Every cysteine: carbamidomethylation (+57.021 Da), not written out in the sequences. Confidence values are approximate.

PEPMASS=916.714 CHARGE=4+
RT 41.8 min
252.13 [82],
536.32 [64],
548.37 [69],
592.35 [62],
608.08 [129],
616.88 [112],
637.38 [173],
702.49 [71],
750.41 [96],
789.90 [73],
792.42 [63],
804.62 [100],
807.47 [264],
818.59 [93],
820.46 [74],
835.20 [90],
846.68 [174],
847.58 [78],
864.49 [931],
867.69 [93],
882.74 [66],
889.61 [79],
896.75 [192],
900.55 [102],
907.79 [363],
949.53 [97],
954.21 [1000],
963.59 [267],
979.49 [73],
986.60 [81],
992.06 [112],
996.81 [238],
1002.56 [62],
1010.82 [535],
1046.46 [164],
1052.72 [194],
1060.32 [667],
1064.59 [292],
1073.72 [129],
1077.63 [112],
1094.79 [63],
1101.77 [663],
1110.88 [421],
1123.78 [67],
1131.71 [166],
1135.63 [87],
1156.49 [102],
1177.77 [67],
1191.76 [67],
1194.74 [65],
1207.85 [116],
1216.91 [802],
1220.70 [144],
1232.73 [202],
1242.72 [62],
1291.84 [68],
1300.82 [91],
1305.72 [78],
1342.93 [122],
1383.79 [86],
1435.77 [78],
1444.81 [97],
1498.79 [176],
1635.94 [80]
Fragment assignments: y4 (536.32); y5 (637.38); y6 (750.41); y7 (807.47); y8 (864.49); y9 (963.59); y10 (1064.59); y11 (1135.63); y12 (1232.73); y12^2+ (616.88); y14 (1444.81); y19^2+ (986.60); b6 (792.42); b10 (1220.70); b11 (1383.79); b12 (1498.79); b13 (1635.94); b13^2+ (818.59); b15^2+ (896.75); b16^2+ (954.21); b17^2+ (1010.82); b18^2+ (1060.32); b19^2+ (1110.88); b21^2+ (1216.91); b23^2+ (1300.82); b23^3+ (867.69); b19-H2O^2+ (1101.77); b21-H2O^2+ (1207.85); b23-H2O^2+ (1291.84)
Rank 1: FRVFELSDLIYDHGVDIVTPDPATVGGLTETMR (secure)
PTMs: none
Chemical formula: C164H255N41O52S
Intensity explained: 68%
Backbone bonds with an ion: 20 of 32
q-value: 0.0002
Residues whose order the peaks leave open: F1-L6, S7-I10, P20-D21, E30-R33

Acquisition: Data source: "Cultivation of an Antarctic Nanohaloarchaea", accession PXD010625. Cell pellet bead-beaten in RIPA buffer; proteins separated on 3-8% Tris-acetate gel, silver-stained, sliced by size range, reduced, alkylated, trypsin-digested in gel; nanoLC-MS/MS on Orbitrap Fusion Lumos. Experimental condition: run type: fraction series; organism: Candidatus Nanohaloarchaeum antarcticus with Halorubrum lacusprofundi (enrichment co-culture); material: cells (whole cell protein extract); extract: SDS-PAGE gel slice, in-gel trypsin digest; fraction: gel slice below 52 kDa. Proteolysis was carried out with trypsin. Measured on Orbitrap Fusion Lumos. The fragment scans are low resolution (about ±0.5 m/z).